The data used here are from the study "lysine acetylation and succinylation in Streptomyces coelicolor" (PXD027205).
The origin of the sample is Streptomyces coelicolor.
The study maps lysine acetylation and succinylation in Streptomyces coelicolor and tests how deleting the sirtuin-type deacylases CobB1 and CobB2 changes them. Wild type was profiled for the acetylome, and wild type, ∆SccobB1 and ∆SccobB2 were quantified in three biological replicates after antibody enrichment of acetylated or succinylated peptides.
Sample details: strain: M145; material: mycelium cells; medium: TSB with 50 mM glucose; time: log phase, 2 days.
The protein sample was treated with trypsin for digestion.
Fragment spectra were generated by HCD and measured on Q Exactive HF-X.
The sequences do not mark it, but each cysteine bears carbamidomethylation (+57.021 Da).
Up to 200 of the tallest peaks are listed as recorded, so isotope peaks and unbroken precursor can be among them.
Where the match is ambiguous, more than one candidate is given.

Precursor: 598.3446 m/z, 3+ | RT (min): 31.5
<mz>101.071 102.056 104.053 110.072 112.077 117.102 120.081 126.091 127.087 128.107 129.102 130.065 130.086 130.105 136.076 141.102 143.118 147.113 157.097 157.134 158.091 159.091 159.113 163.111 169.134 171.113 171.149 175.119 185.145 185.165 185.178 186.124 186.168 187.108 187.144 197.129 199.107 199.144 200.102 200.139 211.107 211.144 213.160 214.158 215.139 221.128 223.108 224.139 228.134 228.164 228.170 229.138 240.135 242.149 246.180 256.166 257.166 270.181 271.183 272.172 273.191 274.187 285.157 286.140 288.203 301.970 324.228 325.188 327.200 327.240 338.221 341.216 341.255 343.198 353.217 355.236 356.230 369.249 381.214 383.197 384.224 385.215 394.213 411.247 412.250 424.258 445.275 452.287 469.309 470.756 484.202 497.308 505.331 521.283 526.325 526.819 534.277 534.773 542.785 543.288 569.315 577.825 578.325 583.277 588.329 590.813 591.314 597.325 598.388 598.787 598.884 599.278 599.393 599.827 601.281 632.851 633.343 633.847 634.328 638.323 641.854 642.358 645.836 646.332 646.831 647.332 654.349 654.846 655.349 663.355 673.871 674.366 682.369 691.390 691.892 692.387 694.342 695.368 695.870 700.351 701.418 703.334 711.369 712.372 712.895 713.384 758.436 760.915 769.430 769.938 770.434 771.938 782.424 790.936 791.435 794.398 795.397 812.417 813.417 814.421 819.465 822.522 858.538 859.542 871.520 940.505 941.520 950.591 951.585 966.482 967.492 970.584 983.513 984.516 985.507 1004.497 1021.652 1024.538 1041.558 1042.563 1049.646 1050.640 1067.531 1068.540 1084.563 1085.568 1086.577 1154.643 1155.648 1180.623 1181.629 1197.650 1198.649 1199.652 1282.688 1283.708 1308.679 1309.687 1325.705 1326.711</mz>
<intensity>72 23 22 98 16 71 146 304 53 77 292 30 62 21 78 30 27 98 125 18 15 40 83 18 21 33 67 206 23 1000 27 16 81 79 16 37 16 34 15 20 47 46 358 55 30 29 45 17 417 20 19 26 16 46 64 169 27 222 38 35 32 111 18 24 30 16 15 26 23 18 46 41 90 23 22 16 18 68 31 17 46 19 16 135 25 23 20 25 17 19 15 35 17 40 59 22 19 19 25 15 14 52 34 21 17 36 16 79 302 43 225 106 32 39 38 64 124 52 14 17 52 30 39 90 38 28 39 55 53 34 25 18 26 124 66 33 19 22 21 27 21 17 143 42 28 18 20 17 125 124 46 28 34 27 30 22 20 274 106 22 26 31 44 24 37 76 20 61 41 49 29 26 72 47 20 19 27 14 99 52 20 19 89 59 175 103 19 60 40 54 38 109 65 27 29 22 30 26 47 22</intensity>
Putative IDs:
* LVGVVQLTK(carb)TNWHVR: 90%
Modified residues: carbamylation on K9
Explained intensity: 53%
Cleavages seen: 12 of 14
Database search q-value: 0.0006
Measured neutral mass: 1792.012 Da
Residues the ladder does not order: L1-V2, N11-W12
Annotation:
101.071: imm. Q
110.072: imm. H
129.102: internal-VG-CO
130.105: internal-VG-CO M+1
157.097: internal-VG
158.091: y1-NH3
159.091: imm. W
171.149: internal-VV-CO
175.119: y1
185.165: a2
186.168: a2 M+1
187.144: internal-LT-CO
197.129: internal-LT-H2O
199.144: internal-VV
200.139: internal-VQ-CO
213.160: b2
215.139: internal-LT
228.134: internal-VQ
229.138: internal-VQ M+1
242.149: internal-QL
256.166: internal-VGV
257.166: internal-VGV M+1
270.181: b3
271.183: b3 M+1
274.187: y2
325.188: internal-QLT-H2O
327.200: internal-VVQ
341.216: internal-VQL
341.255: a4
343.198: internal-QLT
355.236: internal-VGVV
369.249: b4
384.224: internal-GVVQ
411.247: y3
412.250: y3 M+1
534.277: y8-NH3^2
542.785: y8^2
543.288: y8^2 M+1
590.813: y9-NH3^2
591.314: y9-NH3^2 M+1
654.349: y10-H2O^2
654.846: y10-NH3^2
655.349: y10-NH3^2 M+1
663.355: y10^2
694.342: y5-NH3
711.369: y5
712.372: y5 M+1
712.895: y11^2
782.424: y13-NH3^2
790.936: y13^2
791.435: y13^2 M+1
794.398: y6-H2O
795.397: y6-H2O M+1
812.417: y6
813.417: y6 M+1
814.421: y6 M+2
966.482: y7-NH3
967.492: y7-NH3 M+1
983.513: y7
984.516: y7 M+1
1067.531: y8-NH3
1068.540: y8-NH3 M+1
1084.563: y8
1085.568: y8 M+1
1086.577: y8 M+2
1180.623: y9-NH3
1181.629: y9-NH3 M+1
1197.650: y9
1198.649: y9 M+1
1199.652: y9 M+2
1308.679: y10-NH3
1309.687: y10-NH3 M+1
1325.705: y10
1326.711: y10 M+1